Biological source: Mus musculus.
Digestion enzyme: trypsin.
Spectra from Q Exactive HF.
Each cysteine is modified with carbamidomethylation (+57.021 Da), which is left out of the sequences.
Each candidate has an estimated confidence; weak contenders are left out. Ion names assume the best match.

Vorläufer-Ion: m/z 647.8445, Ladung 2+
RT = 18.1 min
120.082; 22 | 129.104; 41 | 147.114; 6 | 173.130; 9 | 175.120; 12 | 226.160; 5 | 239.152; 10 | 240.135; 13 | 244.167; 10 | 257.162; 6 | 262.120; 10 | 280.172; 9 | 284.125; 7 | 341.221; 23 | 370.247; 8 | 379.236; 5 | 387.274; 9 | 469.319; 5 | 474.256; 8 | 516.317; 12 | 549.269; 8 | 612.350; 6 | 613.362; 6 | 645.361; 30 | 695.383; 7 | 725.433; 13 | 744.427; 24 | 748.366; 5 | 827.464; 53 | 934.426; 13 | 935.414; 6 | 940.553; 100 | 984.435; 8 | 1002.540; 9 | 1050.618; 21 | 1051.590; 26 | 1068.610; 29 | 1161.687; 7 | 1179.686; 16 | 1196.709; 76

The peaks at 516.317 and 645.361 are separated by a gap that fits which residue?
The residue matching the gap of 129.044 is glutamate (E), residue mass 129.043.

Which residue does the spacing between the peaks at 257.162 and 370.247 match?
It works out to 113.085, which fits leucine or isoleucine (L/I) (residue mass 113.084).

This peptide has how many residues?
It has 10 residues.

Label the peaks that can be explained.
175.12	y1 +R
387.27	y3 +LV
516.32	y4 +E
645.36	y5 +E
744.43	y6 +V
257.16	b2 +KQ
370.25	b3 +I
827.46	y7-H3PO4
940.55	y8-H3PO4
1068.61	y9-H3PO4
239.15	b2-H2O
240.14	b2-NH3

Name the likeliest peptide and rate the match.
{"KQIT[+79.9663]VEELVR": 0.99}

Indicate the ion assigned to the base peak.
That peak, m/z 940.553, is y8-H3PO4: the last 8 residues (ITVEELVR), charge 1+ after loss of phosphoric acid.